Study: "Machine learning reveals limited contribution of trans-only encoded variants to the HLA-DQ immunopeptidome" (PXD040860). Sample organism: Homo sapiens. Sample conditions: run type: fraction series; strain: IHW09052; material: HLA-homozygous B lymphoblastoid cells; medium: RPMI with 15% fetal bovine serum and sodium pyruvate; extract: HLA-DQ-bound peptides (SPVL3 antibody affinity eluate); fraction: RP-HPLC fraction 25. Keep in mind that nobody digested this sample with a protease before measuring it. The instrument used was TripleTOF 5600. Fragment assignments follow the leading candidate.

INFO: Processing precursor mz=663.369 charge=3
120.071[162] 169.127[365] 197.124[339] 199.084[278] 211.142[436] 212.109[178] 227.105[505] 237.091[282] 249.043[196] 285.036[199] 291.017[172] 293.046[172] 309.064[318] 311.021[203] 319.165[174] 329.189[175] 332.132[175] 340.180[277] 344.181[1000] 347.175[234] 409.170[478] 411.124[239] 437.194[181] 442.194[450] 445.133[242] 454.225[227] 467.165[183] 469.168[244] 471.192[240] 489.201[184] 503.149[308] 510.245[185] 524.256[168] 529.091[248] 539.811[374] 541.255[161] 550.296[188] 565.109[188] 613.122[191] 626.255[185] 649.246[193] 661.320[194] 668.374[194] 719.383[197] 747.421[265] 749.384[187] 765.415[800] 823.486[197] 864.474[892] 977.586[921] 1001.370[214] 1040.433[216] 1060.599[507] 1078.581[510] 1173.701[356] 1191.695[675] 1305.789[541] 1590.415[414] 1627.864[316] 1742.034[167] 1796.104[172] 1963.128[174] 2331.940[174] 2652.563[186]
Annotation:
344.181	y_3
211.142	b_2
765.415	b_7
864.474	b_8
977.586	b_9
1078.581	b_10
1191.695	b_11
1305.789	b_12
1742.034	b_16
747.421	b_7-H2O
1060.599	b_10-H2O
1173.701	b_11-H2O
1627.864	b_15-NH3
442.194	internal PESQ
454.225	internal INPE
541.255	internal PESQV
Top candidate: LPIPESQVITINPELPVE
Confidence in the match: 99%
PTMs: none | Formula: C91H150N20O29 | Share of listed intensity explained: 42% | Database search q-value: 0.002 | Protein match: 6-phosphogluconolactonase (PGLS, O95336) | Taxon: Homo sapiens | Neutral mass: 1987.085 Da | Order not shown by the fragments: L1-P2, I3-Q7, P13-L15, V17-E18